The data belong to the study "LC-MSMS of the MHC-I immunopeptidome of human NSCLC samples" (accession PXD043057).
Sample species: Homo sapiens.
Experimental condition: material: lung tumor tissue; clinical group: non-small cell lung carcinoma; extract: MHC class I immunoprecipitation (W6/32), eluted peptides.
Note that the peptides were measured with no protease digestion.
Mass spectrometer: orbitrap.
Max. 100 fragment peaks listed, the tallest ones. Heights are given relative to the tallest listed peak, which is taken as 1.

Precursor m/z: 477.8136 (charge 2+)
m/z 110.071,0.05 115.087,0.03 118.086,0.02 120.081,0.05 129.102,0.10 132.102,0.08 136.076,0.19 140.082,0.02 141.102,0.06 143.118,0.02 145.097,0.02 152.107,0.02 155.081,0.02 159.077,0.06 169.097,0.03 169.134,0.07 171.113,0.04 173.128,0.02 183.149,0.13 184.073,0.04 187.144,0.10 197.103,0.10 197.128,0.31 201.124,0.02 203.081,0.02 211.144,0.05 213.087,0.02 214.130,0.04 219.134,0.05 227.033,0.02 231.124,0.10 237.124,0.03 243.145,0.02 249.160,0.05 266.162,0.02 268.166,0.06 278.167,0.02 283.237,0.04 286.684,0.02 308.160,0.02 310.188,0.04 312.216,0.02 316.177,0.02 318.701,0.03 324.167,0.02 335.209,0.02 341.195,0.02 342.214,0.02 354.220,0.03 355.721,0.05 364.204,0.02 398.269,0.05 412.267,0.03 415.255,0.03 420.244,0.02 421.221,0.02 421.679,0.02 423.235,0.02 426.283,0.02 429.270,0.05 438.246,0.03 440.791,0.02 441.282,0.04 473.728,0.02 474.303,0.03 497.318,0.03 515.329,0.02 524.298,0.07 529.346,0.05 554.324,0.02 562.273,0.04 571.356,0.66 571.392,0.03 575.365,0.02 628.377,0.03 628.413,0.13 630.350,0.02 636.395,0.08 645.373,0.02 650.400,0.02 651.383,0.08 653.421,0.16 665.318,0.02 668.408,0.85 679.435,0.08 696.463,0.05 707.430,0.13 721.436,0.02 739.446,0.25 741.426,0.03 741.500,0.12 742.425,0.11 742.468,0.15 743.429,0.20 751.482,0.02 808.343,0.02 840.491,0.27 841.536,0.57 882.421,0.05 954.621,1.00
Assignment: GRLVARAVL
Conf.: very likely
Chemical formula: C42H79N15O10 | Calculated monoisotopic mass: 953.6134 Da | Error: -0.8 ppm | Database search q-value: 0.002 | Protein's organism: Homo sapiens | Precursor neutral mass: 953.613 Da | Residues whose order the peaks leave open: G1-R2, A7-V8
Peak assignments:
132.10	y1
529.35	y5
628.41	y6
741.50	y7
214.13	b2
426.28	b4
497.32	b5
249.16	b5(2+)
653.42	b6
412.27	b8(2+)
441.28	y4-NH3
440.79	y8-NH3(2+)
197.10	b2-NH3
310.19	b3-NH3
636.40	b6-NH3
318.70	b6-NH3(2+)
707.43	b7-NH3
354.22	b7-NH3(2+)
954.62	prec